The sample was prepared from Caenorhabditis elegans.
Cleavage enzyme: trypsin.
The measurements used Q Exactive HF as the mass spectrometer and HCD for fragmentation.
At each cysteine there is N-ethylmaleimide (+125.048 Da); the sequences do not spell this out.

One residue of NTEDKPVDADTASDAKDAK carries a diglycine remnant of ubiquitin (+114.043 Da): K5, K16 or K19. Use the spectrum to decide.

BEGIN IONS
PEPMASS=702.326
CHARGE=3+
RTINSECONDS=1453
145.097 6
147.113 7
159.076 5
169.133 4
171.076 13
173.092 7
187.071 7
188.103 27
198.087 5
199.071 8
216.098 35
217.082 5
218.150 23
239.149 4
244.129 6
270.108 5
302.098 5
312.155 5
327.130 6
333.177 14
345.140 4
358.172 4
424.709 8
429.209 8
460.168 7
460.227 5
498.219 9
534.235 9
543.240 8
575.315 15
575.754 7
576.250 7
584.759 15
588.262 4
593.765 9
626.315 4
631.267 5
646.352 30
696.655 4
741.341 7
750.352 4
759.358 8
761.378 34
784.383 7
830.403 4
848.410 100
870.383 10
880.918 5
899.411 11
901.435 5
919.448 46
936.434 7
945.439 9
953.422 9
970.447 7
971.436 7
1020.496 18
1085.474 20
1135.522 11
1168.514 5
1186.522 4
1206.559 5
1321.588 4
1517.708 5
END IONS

Fits K16, not K19: y1 at 147.113, y2 at 218.150 and y3 at 333.177. Supporting ion data: y6 at 761.378, y7 at 848.410 and y8 at 919.448. Fit: K16, not K5. Localized to K16: NTEDKPVDADTASDAK(gg)DAK.

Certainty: 99%
Identified fragments: 147.113 [y1]; 218.150 [y2]; 333.177 [y3]; 575.315 [y4]; 646.352 [y5]; 761.378 [y6]; 848.410 [y7]; 424.709 [y7^2+]; 919.448 [y8]; 460.227 [y8^2+]; 1020.496 [y9]; 1135.522 [y10]; 1206.559 [y11]; 1321.588 [y12]; 1517.708 [y14]; 759.358 [y14^2+]; 880.918 [y16^2+]; 945.439 [y17^2+]; 216.098 [b2]; 345.140 [b3]; 460.168 [b4]; 588.262 [b5]; 784.383 [b7]; 899.411 [b8]; 970.447 [b9]; 1085.474 [b10]; 543.240 [b10^2+]; 1186.522 [b11]; 593.765 [b11^2+]; 830.403 [y7-H2O]; 901.435 [y8-H2O]; 750.352 [y14-H2O^2+]; 936.434 [y17-H2O^2+]; 198.087 [b2-H2O]; 199.071 [b2-NH3]; 327.130 [b3-H2O]; 953.422 [b9-NH3]; 534.235 [b10-H2O^2+]; 1168.514 [b11-H2O]; 584.759 [b11-H2O^2+]; 188.103 [a2]; 696.655 [parent-NH3^3+]; 145.097 [int(TA-CO)]; 159.076 [int(AS)]; 173.092 [int(TA)]; 187.071 [int(DA)]; 217.082 [int(DT)]; 244.129 [int(DK)]; 302.098 [int(DAD)]; 312.155 [int(PVD)]; 358.172 [int(K(gg)D)]; 429.209 [int(DAK(gg))]; 498.219 [int(PVDAD)]